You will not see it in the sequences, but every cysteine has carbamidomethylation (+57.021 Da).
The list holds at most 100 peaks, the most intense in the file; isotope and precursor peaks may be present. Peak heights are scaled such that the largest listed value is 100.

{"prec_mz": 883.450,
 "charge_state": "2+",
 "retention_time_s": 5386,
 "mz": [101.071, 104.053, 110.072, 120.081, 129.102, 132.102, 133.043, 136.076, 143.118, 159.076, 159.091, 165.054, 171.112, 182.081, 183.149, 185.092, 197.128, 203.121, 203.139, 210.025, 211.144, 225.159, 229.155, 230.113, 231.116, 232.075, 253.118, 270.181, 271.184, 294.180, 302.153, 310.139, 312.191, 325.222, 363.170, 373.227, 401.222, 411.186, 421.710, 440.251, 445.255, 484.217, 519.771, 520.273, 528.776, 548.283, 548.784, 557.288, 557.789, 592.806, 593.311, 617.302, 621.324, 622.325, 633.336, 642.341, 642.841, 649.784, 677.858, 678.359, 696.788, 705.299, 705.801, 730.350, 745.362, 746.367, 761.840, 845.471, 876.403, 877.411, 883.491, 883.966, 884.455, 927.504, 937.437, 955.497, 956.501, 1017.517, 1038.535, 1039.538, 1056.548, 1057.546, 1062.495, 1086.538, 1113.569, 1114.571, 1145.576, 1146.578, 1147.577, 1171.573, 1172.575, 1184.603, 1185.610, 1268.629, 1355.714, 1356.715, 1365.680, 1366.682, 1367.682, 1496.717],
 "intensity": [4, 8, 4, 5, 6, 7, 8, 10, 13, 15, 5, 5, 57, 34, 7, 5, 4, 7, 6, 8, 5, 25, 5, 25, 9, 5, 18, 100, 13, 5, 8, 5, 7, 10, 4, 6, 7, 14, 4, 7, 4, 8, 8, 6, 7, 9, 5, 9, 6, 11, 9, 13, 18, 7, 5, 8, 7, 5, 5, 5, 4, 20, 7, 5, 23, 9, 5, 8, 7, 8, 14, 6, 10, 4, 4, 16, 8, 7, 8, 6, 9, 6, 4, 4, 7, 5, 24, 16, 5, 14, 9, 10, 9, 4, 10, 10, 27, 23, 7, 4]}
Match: VAVMPPHIGDQPLTGAY
Est. probability: 0.99
Modifications: none | Theoretical neutral mass: 1764.8869 Da | Bonds covered: 12 of 16 | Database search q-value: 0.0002 | Observed mass: 1764.885 Da | Residues the ladder does not order: V1-A2, H7-I8, G9-D10, P12-L13
Fragment ions:
b3 270.181
b2 171.112
y1 182.081
y13 1365.680
internal-TGA 230.113
b11 1145.576
y13 isotope 1366.682
y6 621.324
y2 253.118
b11 isotope 1146.578
internal-TG 159.076
y11 1171.573
y4 411.186
b3 isotope 271.184
internal-PPHIGD 617.302
a2 143.118
imm Y 136.076
b13 isotope 1356.715
b13 1355.714
y11 isotope 1172.575
internal-VM 231.116
b8 845.471
internal-AVM 302.153
imm M 104.053
y13 2nd isotope 1367.682
internal-PLT 312.191
b4 401.222
internal-PL-CO 183.149
internal-VM-CO 203.121
b10 1017.517
y6 isotope 622.325
internal-QPLT 440.251
a4 373.227
internal-PL 211.144
b11 2nd isotope 1147.577
internal-PLT-H2O 294.180
b13++ 678.359
y3 310.139
imm H 110.072
y12 1268.629
internal-PPHI 445.255
y14 1496.717
imm Q 101.071

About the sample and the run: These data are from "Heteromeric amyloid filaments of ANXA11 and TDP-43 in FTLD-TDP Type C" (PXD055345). The material is from Homo sapiens. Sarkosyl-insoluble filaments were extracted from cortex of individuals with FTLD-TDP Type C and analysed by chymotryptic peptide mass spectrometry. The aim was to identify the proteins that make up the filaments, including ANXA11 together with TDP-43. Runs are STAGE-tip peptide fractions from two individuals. Sample conditions: material: prefrontal cortex, sarkosyl-insoluble filament extract; clinical group: FTLD-TDP type C; extract: sarkosyl-insoluble, chymotrypsin digest; fraction: 4. Proteolysis: chymotrypsin. MS2 spectra: HCD, acquired on Q Exactive Plus.